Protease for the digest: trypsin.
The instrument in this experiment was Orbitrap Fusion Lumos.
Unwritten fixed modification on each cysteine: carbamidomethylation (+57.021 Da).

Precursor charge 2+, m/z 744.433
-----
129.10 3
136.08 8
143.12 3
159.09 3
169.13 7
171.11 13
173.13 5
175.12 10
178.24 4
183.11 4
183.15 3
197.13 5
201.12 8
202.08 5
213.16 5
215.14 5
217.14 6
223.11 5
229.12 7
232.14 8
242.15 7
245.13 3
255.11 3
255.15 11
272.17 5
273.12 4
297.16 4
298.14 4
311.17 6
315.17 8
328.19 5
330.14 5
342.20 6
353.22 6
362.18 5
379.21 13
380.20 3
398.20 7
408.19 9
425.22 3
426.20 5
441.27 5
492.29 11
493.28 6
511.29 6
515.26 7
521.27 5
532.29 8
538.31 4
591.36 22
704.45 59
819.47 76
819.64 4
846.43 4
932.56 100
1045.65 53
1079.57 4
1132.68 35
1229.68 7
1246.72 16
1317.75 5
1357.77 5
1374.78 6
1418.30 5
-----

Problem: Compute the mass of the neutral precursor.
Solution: M = (m/z − 1.00728) × 2 = 1486.851 Da.

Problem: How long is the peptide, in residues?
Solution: Its length is 14 residues.

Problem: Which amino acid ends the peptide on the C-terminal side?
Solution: R, that is, arginine.

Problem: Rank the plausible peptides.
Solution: LGANSLLDIVIFGR
How sure: 0.99

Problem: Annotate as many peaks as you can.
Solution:
175.12,y1
232.14,y2
379.21,y3
492.29,y4
591.36,y5
704.45,y6
819.47,y7
932.56,y8
1045.65,y9
1132.68,y10
1246.72,y11
1317.75,y12
1374.78,y13
171.11,b2
242.15,b3
362.18,y3-NH3
426.20,b5-NH3
143.12,a2
173.13,internal SL-CO
183.11,internal SL-H2O
201.12,internal SL
202.08,internal NS
213.16,internal IV
229.12,internal LD
273.12,internal ANS
297.16,internal NSL-H2O
315.17,internal NSL
328.19,internal DIV
330.14,internal GANS
342.20,internal LLD
441.27,internal LDIV

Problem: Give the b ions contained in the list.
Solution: b2 and b3.

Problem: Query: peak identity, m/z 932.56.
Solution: The annotation at m/z 932.56 is y8, which stands for the last 8 residues (LDIVIFGR), charge 1+.

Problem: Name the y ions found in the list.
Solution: y1, y2, y3, y4, y5, y6, y7, y8, y9, y10, y11, y12 and y13.